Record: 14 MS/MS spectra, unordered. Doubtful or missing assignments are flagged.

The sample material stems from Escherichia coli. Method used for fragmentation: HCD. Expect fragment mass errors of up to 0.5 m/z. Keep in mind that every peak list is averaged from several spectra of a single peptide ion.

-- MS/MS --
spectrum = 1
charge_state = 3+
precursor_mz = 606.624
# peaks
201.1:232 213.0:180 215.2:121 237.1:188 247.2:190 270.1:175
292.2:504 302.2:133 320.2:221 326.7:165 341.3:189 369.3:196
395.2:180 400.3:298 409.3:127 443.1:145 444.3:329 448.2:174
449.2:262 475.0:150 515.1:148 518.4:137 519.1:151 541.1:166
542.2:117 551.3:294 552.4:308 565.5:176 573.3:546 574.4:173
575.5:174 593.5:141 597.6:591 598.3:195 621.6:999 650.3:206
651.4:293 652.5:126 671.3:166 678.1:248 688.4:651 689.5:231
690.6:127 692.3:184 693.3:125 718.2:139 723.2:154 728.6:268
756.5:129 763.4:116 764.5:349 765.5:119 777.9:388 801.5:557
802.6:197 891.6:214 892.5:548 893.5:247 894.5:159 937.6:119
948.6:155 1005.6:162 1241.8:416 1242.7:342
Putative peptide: EAPDGVATEM[Oxidation]LDEGLVR
Match confidence: fairly confident
Cleavages seen: 6 of 16 | Source protein: Exoribonuclease 2 (rnb, P30850)
Matched peaks:
m/z 688.4: y6
m/z 801.5: y7
m/z 573.3: y5
m/z 444.3: y4
m/z 551.3: b6-H2O
m/z 201.1: b2
m/z 689.5: y6 isotope
m/z 802.6: y7 isotope
m/z 369.3: y3-H2O
m/z 395.2: b4-H2O
m/z 270.1: a3
m/z 574.4: y5 isotope
m/z 671.3: y6-NH3
m/z 948.6: y8
m/z 475.0: y8++

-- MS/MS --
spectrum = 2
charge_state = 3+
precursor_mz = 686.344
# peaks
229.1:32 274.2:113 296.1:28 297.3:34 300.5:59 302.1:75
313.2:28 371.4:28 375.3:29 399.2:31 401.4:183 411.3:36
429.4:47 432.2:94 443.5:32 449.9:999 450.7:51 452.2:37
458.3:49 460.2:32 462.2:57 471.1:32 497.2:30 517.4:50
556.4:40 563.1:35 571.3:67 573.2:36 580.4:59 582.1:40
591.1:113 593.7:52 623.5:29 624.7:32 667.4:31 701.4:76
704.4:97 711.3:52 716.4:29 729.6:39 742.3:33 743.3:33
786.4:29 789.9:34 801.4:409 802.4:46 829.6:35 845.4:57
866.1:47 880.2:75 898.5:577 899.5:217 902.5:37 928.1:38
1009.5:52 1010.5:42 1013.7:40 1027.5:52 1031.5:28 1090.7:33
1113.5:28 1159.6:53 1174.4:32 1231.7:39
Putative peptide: ISLEQGTPGFEPPLEGETR
Match confidence: confident
Cleavages seen: 8 of 18 | Source protein: Uncharacterized isomerase YddE (yddE, P37757)
Matched peaks:
m/z 449.9: y8++
m/z 898.5: y8
m/z 801.4: y7
m/z 899.5: y8 isotope
m/z 401.4: y7++
m/z 591.1: y5
m/z 704.4: y6
m/z 571.3: b5
m/z 462.2: y4
m/z 1159.6: b11
m/z 1027.5: y9
m/z 1009.5: y9-H2O
m/z 802.4: y7 isotope
m/z 1010.5: y9-H2O isotope
m/z 1231.7: y11

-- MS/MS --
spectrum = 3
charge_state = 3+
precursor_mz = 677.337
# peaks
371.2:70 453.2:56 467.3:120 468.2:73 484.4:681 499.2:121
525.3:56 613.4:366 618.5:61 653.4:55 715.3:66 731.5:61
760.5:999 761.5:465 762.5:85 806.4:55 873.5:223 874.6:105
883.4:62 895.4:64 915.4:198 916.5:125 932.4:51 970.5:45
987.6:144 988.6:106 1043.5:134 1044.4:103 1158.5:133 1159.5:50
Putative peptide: FDVHTN[Deamidated]AEQNLFEPIVR
Match confidence: confident
Cleavages seen: 8 of 16 | Source protein: DNA gyrase subunit B (gyrB, P0AES6)
Matched peaks:
m/z 760.5: y6
m/z 484.4: y4
m/z 761.5: y6 isotope
m/z 613.4: y5
m/z 873.5: y7
m/z 915.4: b8
m/z 987.6: y8
m/z 1043.5: b9
m/z 916.5: b8 isotope
m/z 499.2: b4
m/z 467.3: y4-NH3
m/z 988.6: y8 isotope
m/z 874.6: y7 isotope
m/z 1044.4: b9 isotope
m/z 715.3: b6
m/z 970.5: y8-NH3

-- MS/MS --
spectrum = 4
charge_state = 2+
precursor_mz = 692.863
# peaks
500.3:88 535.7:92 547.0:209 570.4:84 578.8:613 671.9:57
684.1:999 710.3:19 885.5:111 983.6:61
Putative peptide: IDRDEENKPIR
Match confidence: tentative
Matched peaks:
m/z 684.1: precursor-H2O++
m/z 578.8: y9++
m/z 885.5: y7
m/z 500.3: b4

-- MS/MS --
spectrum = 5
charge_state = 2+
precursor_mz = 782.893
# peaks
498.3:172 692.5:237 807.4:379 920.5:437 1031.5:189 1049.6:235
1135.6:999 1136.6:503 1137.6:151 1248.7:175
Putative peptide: MANLSQLDDLFAAR
Match confidence: fairly confident
Cleavages seen: 5 of 13 | Source protein: Bifunctional aspartokinase/homoserine dehydrogenase 1 (thrA, P00561)
Matched peaks:
m/z 1135.6: y10
m/z 1136.6: y10 isotope
m/z 920.5: y8
m/z 807.4: y7
m/z 692.5: y6
m/z 1031.5: y9-NH3
m/z 1248.7: y11

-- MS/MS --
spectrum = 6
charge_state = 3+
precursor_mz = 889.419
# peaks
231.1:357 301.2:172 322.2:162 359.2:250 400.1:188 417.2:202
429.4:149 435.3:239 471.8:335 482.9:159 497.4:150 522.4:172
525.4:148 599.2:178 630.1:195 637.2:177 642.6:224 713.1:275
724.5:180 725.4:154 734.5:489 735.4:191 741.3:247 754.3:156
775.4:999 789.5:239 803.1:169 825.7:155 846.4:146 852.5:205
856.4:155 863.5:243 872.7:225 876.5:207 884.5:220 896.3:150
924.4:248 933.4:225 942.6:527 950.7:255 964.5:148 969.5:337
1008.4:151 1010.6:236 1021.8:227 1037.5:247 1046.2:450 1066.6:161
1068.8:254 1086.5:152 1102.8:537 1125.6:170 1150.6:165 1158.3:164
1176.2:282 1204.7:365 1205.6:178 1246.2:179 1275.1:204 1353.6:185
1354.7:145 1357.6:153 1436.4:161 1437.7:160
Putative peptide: LEDGQVVVQVVM[Oxidation]NNDM[Oxidation]EPDSIFR
Match confidence: confident
Cleavages seen: 10 of 22 | Source protein: tRNA-modifying protein YgfZ (ygfZ, P0ADE8)
Matched peaks:
m/z 734.5: y6
m/z 741.3: b7
m/z 863.5: y7
m/z 435.3: y3
m/z 1010.6: y8
m/z 735.4: y6 isotope
m/z 1353.6: y11
m/z 637.2: y5
m/z 522.4: y4
m/z 1125.6: y9
m/z 322.2: y2
m/z 846.4: y7-NH3
m/z 1354.7: y11 isotope

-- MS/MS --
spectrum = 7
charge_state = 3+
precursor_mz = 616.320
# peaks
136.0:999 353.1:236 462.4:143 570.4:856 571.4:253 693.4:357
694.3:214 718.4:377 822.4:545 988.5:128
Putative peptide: KLASLGYQFQPDSQHK
Match confidence: tentative
Matched peaks:
m/z 136.0: Imm-Y
m/z 570.4: b6
m/z 822.4: y7-NH3
m/z 718.4: b13++
m/z 693.4: y6-H2O
m/z 571.4: b6 isotope

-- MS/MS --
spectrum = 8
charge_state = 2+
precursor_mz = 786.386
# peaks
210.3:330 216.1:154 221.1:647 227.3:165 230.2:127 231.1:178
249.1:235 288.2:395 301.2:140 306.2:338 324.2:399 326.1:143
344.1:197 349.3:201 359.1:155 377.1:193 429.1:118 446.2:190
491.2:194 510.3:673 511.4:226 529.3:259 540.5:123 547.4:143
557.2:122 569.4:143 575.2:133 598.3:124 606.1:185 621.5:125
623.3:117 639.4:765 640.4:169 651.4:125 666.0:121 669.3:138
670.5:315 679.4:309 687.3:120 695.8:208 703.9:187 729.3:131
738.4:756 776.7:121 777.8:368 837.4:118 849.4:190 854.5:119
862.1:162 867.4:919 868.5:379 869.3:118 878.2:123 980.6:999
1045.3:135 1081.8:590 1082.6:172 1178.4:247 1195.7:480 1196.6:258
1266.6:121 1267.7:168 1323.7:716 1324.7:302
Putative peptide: FTGANTL[Label:13C(6)]EVEGENGK
Match confidence: fairly confident
Cleavages seen: 5 of 14 | Source protein: Dihydrolipoyl dehydrogenase (lpdA, P0A9P0)
Matched peaks:
m/z 980.6: y9
m/z 1323.7: y13
m/z 221.1: a2
m/z 1081.8: y10
m/z 1195.7: y11
m/z 288.2: b3-H2O
m/z 777.8: precursor-H2O++
m/z 306.2: b3
m/z 1324.7: y13 isotope
m/z 1196.6: y11 isotope
m/z 249.1: b2
m/z 349.3: a4
m/z 491.2: b5
m/z 377.1: b4
m/z 231.1: b2-H2O
m/z 1082.6: y10 isotope
m/z 359.1: b4-H2O
m/z 301.2: y3-NH3
m/z 575.2: b6-NH3
m/z 598.3: y11++
m/z 1266.6: y12

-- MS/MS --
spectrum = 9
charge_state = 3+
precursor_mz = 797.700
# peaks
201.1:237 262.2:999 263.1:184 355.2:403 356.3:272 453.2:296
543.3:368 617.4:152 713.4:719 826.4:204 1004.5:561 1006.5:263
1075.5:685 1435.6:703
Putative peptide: NGQAVGTNTIGSSEAC[Carbamidomethyl]ML[Label:13C(6)]GGMAMK
Match confidence: tentative
Matched peaks:
m/z 713.4: y7
m/z 1435.6: y14
m/z 1075.5: y10
m/z 1004.5: y9
m/z 453.2: b5-NH3
m/z 826.4: b9-NH3 or y8-H2O

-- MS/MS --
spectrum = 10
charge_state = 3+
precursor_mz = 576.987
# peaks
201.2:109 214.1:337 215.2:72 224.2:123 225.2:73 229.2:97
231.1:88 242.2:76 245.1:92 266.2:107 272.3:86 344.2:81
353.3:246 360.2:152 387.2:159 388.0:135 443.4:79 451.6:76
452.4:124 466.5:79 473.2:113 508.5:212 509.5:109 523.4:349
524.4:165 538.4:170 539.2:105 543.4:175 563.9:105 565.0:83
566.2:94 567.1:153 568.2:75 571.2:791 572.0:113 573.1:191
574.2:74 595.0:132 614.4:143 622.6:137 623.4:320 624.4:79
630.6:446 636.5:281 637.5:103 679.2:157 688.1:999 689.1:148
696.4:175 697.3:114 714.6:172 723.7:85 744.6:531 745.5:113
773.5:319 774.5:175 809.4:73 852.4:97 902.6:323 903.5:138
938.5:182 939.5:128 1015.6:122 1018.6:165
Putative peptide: QILDDELEHLGISL[Label:13C(6)]K
Match confidence: confident
Cleavages seen: 12 of 14 | Source protein: GTP pyrophosphokinase (relA, P0AG20)
Matched peaks:
m/z 688.1: y12++
m/z 571.2: precursor-H2O+++
m/z 744.6: y13++
m/z 630.6: y11++
m/z 523.4: y5
m/z 214.1: a2
m/z 902.6: y8
m/z 623.4: b11-H2O++
m/z 773.5: y7
m/z 636.5: y6
m/z 353.3: y3
m/z 508.5: y9++
m/z 573.1: y10++
m/z 938.5: b8-H2O
m/z 774.5: y7 isotope
m/z 696.4: b6-H2O
m/z 538.4: b9-H2O++
m/z 524.4: y5 isotope
m/z 903.5: y8 isotope
m/z 939.5: b8-H2O isotope
m/z 224.2: b2-H2O
m/z 1015.6: y9
m/z 266.2: y2
m/z 637.5: y6 isotope
m/z 466.5: y4
m/z 242.2: b2
m/z 451.6: y8++
m/z 809.4: b7-H2O

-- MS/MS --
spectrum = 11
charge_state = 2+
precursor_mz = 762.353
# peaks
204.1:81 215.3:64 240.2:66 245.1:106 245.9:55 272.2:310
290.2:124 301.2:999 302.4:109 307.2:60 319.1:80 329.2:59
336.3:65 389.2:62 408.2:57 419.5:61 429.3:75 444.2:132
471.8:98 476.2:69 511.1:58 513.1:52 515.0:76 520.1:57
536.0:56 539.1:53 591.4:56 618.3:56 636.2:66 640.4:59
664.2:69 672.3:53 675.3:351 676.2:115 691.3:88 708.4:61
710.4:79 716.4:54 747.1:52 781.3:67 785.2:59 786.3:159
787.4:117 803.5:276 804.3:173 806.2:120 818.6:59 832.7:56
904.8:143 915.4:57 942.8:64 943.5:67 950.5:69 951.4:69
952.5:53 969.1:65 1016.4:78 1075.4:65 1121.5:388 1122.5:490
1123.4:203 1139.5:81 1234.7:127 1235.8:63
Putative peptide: GTMIGNFQGEGMPGK
Match confidence: confident
Cleavages seen: 8 of 14 | Source protein: Uronate isomerase (uxaC, P0A8G3)
Matched peaks:
m/z 301.2: y3
m/z 1121.5: y11
m/z 675.3: y7
m/z 272.2: b3-H2O
m/z 803.5: y8
m/z 804.3: y8 isotope
m/z 1234.7: y12
m/z 290.2: b3
m/z 676.2: y7 isotope
m/z 204.1: y2
m/z 950.5: y9
m/z 1235.8: y12 isotope
m/z 618.3: y6

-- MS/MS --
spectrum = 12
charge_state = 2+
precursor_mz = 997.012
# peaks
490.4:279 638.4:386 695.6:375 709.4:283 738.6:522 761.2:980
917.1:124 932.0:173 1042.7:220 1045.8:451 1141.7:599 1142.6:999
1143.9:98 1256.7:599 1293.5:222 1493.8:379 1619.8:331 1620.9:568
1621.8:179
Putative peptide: LQMQHVDPSQENIVVQK
Match confidence: fairly confident
Cleavages seen: 7 of 16 | Source protein: Cell division protein FtsL (ftsL, P0AEN4)
Matched peaks:
m/z 761.2: b13++
m/z 1141.7: y10
m/z 1256.7: y11
m/z 1620.9: y14
m/z 638.4: b5
m/z 1619.8: b14
m/z 709.4: a6
m/z 1293.5: b11
m/z 1621.8: y14 isotope

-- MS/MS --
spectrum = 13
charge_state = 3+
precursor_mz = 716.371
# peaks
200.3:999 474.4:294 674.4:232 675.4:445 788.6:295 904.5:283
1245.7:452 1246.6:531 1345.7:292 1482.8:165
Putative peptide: NIPVELHVLLN[Deamidated]DDAETPTR
Match confidence: tentative
Not ruled out: N[Deamidated]IPVELHVLLNDDAETPTR (doubtful)
Matched peaks, assuming the first:
m/z 200.3: a2
m/z 1245.7: y11
m/z 474.4: y4
m/z 904.5: y8
m/z 674.4: y6

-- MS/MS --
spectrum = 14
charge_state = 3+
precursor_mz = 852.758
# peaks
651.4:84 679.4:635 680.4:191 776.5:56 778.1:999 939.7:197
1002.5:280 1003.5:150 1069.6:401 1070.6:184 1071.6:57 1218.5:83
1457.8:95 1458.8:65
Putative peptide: HELDIAPPEPPYQPDEIYDAL[Label:13C(6)]K
Match confidence: fairly confident
Cleavages seen: 5 of 21 | Source protein: Ribosomal protein uL16 3-hydroxylase (roxA, P27431)
Matched peaks:
m/z 778.1: y13++
m/z 679.4: b6
m/z 1069.6: y9
m/z 1002.5: b9
m/z 939.7: y16++
m/z 1070.6: y9 isotope
m/z 1003.5: b9 isotope
m/z 1457.8: y12
m/z 651.4: a6
m/z 1458.8: y12 isotope
m/z 776.5: b7